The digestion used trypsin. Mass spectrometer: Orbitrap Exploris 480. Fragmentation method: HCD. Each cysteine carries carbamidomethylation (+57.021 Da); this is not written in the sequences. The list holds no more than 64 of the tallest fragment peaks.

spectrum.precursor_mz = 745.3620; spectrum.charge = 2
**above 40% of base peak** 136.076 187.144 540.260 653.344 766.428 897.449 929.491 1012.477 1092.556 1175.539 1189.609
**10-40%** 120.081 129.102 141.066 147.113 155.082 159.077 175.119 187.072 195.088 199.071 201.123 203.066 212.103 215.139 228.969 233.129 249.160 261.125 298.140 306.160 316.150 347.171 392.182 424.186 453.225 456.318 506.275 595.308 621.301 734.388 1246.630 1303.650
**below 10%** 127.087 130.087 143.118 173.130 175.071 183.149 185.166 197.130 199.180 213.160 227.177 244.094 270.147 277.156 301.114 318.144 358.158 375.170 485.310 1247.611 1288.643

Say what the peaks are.
929.491 = y7 | 766.428 = y6 | 653.344 = y5 | 1189.609 = y9 | 540.260 = y4 | 136.076 = Imm-Y | 1092.556 = y8 | 159.077 = a2 | 233.129 = internal-PY-CO | 175.119 = y1 | 1303.650 = y11 | 120.081 = Imm-F | 187.072 = b2 | 261.125 = internal-PY | 1246.630 = y10 | 424.186 = internal-PYY | 595.308 = y9 2+ | 453.225 = y3 | 249.160 = internal-YL-CO | 212.103 = internal-GGP | 201.123 = internal-LS | 155.082 = internal-GP | 306.160 = y2 | 318.144 = internal-GPY | 244.094 = b3 | 301.114 = b4 | 199.180 = internal-LL-CO | 127.087 = internal-GP-CO | 173.130 = internal-LS-CO | 227.177 = internal-LL | 277.156 = internal-YL

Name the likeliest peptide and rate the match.
N(+0.98)AGGPYYLLSFMR
Match confidence: 95%

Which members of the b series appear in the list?
b2, b3 and b4.

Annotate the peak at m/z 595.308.
mz=595.308; ion=y9 2+; description=the last 9 residues (PYYLLSFMR), charge 2+

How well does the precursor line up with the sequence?
Calculation gives m/z 745.3608, hence an error of +1.5 ppm.